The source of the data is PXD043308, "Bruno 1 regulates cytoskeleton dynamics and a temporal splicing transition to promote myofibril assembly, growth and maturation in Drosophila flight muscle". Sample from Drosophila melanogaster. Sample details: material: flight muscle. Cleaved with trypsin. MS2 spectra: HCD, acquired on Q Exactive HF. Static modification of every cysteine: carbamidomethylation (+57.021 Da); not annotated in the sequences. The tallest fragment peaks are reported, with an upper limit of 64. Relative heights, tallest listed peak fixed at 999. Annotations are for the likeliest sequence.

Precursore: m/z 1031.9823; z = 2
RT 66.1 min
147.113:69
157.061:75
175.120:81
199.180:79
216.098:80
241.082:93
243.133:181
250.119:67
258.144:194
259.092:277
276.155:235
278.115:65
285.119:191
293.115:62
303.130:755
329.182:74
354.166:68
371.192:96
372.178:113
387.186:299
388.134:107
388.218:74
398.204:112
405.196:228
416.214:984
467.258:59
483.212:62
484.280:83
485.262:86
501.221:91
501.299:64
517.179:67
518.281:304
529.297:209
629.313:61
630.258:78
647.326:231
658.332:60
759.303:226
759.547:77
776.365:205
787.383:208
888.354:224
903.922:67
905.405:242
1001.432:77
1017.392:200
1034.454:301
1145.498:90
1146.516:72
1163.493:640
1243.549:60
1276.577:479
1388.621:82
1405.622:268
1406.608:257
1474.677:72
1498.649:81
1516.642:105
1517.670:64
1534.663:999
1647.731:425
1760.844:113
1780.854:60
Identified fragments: 147.113 = y1, 157.061 = b2-H2O, 216.098 = internal SQ, 241.082 = internal EE-H2O, 243.133 = internal IE, 258.144 = y2-H2O, 259.092 = internal EE, 276.155 = y2, 285.119 = b3-H2O, 303.130 = b3, 329.182 = internal SQL, 354.166 = internal IEE-H2O, 372.178 = internal IEE, 387.186 = y3-H2O, 388.134 = internal EEE, 388.218 = a4, 398.204 = b4-H2O, 405.196 = y3, 416.214 = b4, 485.262 = internal LIEE, 501.221 = internal EEIE, 501.299 = a5, 517.179 = internal EEEE, 518.281 = y4, 529.297 = b5, 629.313 = y5-H2O, 647.326 = y5, 658.332 = b6, 776.365 = y6, 787.383 = b7, 905.405 = y7, 1034.454 = y8, 1163.493 = y9, 1276.577 = y10, 1405.622 = y11, 1516.642 = y12-H2O, 1534.663 = y12, 1647.731 = y13, 1760.844 = y14
Interpretation: SSQLIEEIEEEEEIEEK
Estimated confidence: very strong, 99%
Modified residues: none
Monoisotopic mass: 2061.9478 Da
Precursor error: +1.1 ppm
Share of listed intensity explained: 79%
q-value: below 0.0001
Measured neutral mass: 2061.950 Da